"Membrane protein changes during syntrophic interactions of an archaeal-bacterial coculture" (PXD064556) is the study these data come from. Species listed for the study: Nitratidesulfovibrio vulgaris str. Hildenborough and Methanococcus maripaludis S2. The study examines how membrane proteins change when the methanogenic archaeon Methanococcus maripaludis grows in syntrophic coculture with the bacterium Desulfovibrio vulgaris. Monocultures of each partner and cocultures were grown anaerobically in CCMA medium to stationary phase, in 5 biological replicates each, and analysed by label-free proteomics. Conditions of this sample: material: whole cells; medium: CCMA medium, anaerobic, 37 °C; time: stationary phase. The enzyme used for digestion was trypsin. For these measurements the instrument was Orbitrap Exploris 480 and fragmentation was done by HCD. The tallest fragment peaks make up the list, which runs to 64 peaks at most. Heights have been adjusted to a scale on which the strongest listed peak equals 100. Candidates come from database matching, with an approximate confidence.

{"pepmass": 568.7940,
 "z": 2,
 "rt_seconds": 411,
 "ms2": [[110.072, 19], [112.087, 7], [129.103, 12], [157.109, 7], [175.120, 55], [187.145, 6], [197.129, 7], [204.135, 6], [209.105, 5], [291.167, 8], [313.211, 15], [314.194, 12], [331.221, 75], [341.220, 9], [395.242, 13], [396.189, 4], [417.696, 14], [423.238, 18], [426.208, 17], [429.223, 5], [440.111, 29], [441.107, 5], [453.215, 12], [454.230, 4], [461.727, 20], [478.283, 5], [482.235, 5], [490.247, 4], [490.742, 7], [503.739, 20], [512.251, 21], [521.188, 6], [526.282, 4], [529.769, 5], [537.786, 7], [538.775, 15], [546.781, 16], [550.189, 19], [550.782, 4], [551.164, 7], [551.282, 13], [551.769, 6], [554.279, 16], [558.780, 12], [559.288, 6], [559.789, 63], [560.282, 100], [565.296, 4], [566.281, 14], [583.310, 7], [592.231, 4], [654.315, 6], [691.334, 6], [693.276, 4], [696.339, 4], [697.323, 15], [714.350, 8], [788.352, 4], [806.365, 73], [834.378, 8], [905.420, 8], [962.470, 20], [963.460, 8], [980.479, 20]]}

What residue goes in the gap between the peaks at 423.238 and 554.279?
Observed difference: 131.041. Matching residue: methionine (M). Residue mass: 131.040.

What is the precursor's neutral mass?
M = (m/z − 1.00728) × 2 = 1135.573 Da.

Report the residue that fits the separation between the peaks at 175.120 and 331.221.
Spacing 156.101 -> arginine (R), residue mass 156.101.

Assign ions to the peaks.
y1 +R 175.120, y2 +R 331.221, y4 +HD 583.310, y5 +M 714.350, y6++ +H 426.208, y7++ +A 461.727, y8++ +T 512.251, b4 423.238, b5 +M 554.279, b6 +H 691.334, b7 +D 806.365, b8 +R 962.470, y1-H2O 157.109, y2-H2O 313.211, y2-NH3 314.194, y3-NH3 429.223, y4-H2O 565.296, y4-NH3 566.281, y5-H2O 696.339, y5-NH3 697.323, y6-NH3 834.378, y6-NH3++ 417.696, y7-NH3 905.420, y7-NH3++ 453.215, y8-NH3++ 503.739, b2-H2O 197.129, b7-H2O 788.352, a2 187.145, a4 395.242, a5 526.282, prec-H2O++ 559.789, prec-NH3++ 560.282, internal AH 209.105, immonium H 110.072, immonium R-NH3 112.087

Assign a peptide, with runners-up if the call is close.
ITAHMHDRR (prob. 0.99)

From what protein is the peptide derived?
Anaerobic glycerol-3-phosphate dehydrogenase, A subunit, putative (DVU_1940, Q72AQ2, Nitratidesulfovibrio vulgaris), residues 458 to 466.

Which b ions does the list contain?
b4, b5, b6, b7 and b8.

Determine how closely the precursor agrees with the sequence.
Error +5.8 ppm vs. calculated m/z 568.7907.

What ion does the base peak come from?
The peak at m/z 560.282 is assigned to prec-NH3++, which represents the whole peptide after loss of ammonia.